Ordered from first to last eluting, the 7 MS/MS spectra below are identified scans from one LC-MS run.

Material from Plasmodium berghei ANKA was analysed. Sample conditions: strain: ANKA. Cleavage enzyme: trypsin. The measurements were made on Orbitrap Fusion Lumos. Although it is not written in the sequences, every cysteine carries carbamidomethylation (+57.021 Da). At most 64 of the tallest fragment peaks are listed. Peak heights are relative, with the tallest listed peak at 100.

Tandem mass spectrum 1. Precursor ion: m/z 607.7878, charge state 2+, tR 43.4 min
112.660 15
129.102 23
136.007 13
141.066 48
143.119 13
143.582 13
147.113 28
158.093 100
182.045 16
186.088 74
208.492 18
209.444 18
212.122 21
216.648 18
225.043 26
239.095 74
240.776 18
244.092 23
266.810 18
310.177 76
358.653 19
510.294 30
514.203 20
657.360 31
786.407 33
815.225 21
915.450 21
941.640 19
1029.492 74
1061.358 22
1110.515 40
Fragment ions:
- y(1) +K, 147.113
- y(2) +Y, 310.177
- y(4) +TV, 510.294
- y(5) +F, 657.360
- y(6) +E, 786.407
- y(7) +E, 915.450
- y(8) +N, 1029.492
- b(2) +NA, 186.088
- y(1)-H2O, 129.102
- a(2), 158.093
- internal NE, 244.092
Proposed peptides:
* NANEEFTVYK (confident, 99%)
Species: Plasmodium berghei | Residues the ladder does not order: N1-A2, T7-V8

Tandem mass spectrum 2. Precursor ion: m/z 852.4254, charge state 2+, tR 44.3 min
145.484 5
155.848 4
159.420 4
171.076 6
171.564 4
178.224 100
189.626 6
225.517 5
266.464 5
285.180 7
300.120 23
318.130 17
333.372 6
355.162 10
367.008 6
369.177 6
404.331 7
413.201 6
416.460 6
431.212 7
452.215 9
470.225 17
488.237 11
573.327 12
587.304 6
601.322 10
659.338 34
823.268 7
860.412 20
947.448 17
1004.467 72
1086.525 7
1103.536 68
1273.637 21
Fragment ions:
- y(6), 659.338
- y(9) +GGS, 860.412
- y(10) +S, 947.448
- y(11) +G, 1004.467
- y(12) +V, 1103.536
- y(14) +GI, 1273.637
- b(3) +TSE, 318.130
- b(4) +L, 431.212
- b(5) +G, 488.237
- b(6) +I, 601.322
- b(2)-H2O, 171.076
- b(3)-H2O, 300.120
- b(4)-H2O, 413.201
- b(5)-H2O, 470.225
- a(6), 573.327
- internal PQE, 355.162
Proposed peptides:
* TSELGIVGSGGSPQESAK (probable, 90%)
Species: Plasmodium berghei | Residues the ladder does not order: T1-E3, G10-S12, P13-K18

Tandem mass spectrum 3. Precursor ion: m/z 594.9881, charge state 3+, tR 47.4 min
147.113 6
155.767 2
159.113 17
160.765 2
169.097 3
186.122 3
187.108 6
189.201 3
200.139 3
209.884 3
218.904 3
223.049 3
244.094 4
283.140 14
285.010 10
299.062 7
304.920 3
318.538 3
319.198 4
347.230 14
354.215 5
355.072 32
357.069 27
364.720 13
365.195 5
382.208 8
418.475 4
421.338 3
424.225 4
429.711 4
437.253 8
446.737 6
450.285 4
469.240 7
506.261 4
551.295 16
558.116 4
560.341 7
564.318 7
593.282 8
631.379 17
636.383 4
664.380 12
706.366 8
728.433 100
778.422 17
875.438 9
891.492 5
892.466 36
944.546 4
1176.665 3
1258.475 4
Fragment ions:
- y(1) +K, 147.113
- y(3) +SI, 347.230
- y(5) +NV, 560.341
- y(6) +A, 631.379
- y(7) +P, 728.433
- y(7)^2, 364.720
- y(8) +Y, 891.492
- b(2) +SV, 187.108
- b(4) +IH, 437.253
- b(5) +N, 551.295
- b(6) +I, 664.380
- b(7) +N, 778.422
- b(8) +N, 892.466
- b(8)^2, 446.737
- b(2)-H2O, 169.097
- b(8)-NH3, 875.438
- a(2), 159.113
- a(6), 636.383
- internal PAN, 283.140
- internal IHN, 365.195
- internal PANV, 382.208
- internal PANVS, 469.240
Proposed peptides:
* SVIHNINNYPANVSIK (confident, 99%)
Species: Plasmodium berghei | Residues the ladder does not order: S1-V2, I3-H4, N12-V13, S14-I15

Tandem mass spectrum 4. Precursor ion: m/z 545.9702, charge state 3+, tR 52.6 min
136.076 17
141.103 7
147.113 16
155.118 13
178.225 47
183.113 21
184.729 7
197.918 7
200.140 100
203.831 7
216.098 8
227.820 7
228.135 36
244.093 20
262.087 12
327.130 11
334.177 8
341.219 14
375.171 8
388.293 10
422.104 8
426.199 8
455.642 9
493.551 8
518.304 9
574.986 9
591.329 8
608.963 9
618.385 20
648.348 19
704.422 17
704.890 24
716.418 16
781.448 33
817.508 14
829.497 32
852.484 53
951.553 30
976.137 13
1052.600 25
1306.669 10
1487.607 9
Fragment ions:
- y(1) +K, 147.113
- y(3) +IK, 388.293
- y(5) +ET, 618.385
- y(6) +Y, 781.448
- y(7) +A, 852.484
- y(8) +V, 951.553
- y(9) +T, 1052.600
- y(10)^2 +E, 591.329
- y(11)^2 +N, 648.348
- y(12)^2 +I, 704.890
- b(2) +NL, 228.135
- b(3) +I, 341.219
- a(2), 200.140
- internal NE-CO, 216.098
- internal NE, 244.093
- internal VAY, 334.177
- Imm-Y, 136.076
Proposed peptides:
* NLINETVAYETIKK (confident, 99%)
Species: Plasmodium berghei | Residues the ladder does not order: N1-L2, E10-T11, I12-K13

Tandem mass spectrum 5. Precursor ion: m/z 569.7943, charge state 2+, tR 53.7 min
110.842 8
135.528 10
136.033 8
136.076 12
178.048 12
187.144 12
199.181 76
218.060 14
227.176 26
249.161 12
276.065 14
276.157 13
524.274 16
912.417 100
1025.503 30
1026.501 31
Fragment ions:
- y(2) +EK, 276.157
- y(4) +TF, 524.274
- y(7) +DCI, 912.417
- y(8) +I, 1025.503
- b(2) +II, 227.176
- a(2), 199.181
- internal DC, 276.065
- y(8) M+1, 1026.501
Proposed peptides:
* IIDCITFEK (confident, 99%)
Species: Plasmodium berghei | Residues the ladder does not order: D3-I5, T6-F7, E8-K9

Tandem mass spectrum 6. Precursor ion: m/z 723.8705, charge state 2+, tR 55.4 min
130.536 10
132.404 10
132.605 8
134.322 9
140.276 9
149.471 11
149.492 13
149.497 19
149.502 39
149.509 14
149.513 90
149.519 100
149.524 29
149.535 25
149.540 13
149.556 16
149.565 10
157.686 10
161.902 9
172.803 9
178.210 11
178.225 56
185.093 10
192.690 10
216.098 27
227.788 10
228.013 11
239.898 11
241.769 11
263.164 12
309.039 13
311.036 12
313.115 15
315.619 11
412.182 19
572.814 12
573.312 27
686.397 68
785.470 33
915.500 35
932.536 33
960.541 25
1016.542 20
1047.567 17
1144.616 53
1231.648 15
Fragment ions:
- y(5), 573.312
- y(6) +L, 686.397
- y(7) +V, 785.470
- y(8) +F, 932.536
- y(9) +D, 1047.567
- y(10) +P, 1144.616
- y(10)^2, 572.814
- y(11) +S, 1231.648
- b(2) +TN, 216.098
- y(8)-NH3, 915.500
Proposed peptides:
* TNSPDFVLGNNIR (confident, 99%)
Species: Plasmodium berghei | Residues the ladder does not order: T1-N2, G9-R13

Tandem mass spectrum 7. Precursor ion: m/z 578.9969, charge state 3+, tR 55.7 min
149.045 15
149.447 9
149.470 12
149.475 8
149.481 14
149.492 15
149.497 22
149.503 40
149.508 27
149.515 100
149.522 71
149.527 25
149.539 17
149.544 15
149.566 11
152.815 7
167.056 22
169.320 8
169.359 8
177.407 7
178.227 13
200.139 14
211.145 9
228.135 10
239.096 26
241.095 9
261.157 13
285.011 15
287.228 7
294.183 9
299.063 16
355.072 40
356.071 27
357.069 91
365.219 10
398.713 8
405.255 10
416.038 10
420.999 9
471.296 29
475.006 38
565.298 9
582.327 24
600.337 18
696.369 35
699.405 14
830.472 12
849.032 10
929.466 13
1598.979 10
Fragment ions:
- y(2) +NK, 261.157
- y(4) +PI, 471.296
- y(5) +E, 600.337
- y(6) +V, 699.405
- b(5), 582.327
- b(6) +N, 696.369
- b(5)-NH3, 565.298
Proposed peptides:
* KNEPININLVEPINK (probable, 90%)
Species: Plasmodium berghei | Residues the ladder does not order: K1-I5, I7-L9, P12-I13, N14-K15